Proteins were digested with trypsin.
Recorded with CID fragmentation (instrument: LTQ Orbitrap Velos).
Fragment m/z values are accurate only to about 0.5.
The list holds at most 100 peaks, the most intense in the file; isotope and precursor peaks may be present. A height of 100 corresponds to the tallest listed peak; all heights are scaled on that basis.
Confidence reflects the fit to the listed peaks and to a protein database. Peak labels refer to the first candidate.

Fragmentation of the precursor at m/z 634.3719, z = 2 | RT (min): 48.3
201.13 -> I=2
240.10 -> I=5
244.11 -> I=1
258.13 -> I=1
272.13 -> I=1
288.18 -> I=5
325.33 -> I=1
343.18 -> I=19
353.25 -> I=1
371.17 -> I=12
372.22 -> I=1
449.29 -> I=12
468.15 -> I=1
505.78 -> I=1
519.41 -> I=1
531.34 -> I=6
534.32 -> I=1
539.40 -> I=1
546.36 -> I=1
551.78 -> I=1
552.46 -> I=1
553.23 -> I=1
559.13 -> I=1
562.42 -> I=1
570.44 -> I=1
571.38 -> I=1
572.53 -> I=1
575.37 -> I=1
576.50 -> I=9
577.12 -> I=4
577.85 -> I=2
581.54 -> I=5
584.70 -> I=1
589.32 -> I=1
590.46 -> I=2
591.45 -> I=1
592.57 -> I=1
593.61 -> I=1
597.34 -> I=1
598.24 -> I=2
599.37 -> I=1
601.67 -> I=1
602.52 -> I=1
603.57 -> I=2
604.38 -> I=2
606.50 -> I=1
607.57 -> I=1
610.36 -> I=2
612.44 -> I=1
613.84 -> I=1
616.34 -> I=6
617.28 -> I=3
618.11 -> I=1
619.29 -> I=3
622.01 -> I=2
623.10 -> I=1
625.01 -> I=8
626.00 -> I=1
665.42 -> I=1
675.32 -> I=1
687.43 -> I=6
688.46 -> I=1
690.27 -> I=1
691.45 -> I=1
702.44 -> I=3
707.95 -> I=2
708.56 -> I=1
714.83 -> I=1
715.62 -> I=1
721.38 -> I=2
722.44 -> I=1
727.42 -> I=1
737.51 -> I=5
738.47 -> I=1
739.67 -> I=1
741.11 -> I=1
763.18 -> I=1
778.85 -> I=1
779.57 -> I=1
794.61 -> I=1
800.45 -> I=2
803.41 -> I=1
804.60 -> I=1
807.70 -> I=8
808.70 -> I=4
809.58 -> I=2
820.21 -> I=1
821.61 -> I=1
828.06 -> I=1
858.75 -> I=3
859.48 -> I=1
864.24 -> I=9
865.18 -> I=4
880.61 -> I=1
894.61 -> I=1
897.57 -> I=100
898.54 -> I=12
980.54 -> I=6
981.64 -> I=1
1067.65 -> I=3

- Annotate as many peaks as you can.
  y2 +IR 288.18
y5 +GAD 531.34
y7 +GV 687.43
y9 +PI 897.57
y9++ 449.29
y11 +GI 1067.65
b4 371.17
b6 +PI 581.54
b8 +GV 737.51
b11 +GAD 980.54
b3-H2O 240.10
a4 343.18
b4 iso1 372.22
y7 iso1 688.46
b8 iso1 738.47
y9 iso1 898.54
b11 iso1 981.64

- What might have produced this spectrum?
  VTGIPIGVGADIR
Reliability: firm, 99%
Not ruled out: none

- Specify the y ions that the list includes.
  y2, y5, y7, y9 and y11.

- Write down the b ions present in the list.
  b4, b6, b8 and b11.